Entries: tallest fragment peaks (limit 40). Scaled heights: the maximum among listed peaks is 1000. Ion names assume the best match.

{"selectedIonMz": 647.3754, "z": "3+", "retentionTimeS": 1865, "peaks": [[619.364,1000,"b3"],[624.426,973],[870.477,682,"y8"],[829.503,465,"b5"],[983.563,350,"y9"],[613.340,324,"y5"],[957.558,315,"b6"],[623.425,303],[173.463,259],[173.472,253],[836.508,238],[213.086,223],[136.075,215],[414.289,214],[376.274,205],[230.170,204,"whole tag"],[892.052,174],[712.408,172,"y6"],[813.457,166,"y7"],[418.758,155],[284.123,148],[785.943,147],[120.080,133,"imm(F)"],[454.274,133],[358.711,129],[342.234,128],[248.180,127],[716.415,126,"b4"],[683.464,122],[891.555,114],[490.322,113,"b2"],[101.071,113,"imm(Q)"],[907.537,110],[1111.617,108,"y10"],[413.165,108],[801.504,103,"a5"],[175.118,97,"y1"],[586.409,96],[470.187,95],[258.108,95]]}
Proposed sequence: [+229.1629]-LFEPLQLGTVTLSHR
Confidence in the match: very high, 99%
Alternatives: nothing close
Mods: a TMT 6/10/11-plex tag on the N-terminus
Monoisotopic mass: 1939.1094 Da
Precursor error: -2.6 ppm
Intensity explained: 48%
Bond coverage: 10 of 14
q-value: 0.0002
Taxon: Chaetomium thermophilum

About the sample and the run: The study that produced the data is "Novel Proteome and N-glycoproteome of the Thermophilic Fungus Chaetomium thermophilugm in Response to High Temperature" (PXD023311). Biological source: Thermochaetoides thermophila. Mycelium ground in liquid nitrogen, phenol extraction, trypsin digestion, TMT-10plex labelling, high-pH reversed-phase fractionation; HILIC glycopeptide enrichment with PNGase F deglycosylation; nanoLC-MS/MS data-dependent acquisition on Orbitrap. Proteolysis: trypsin. Fragmentation: HCD; instrument: Q Exactive Plus.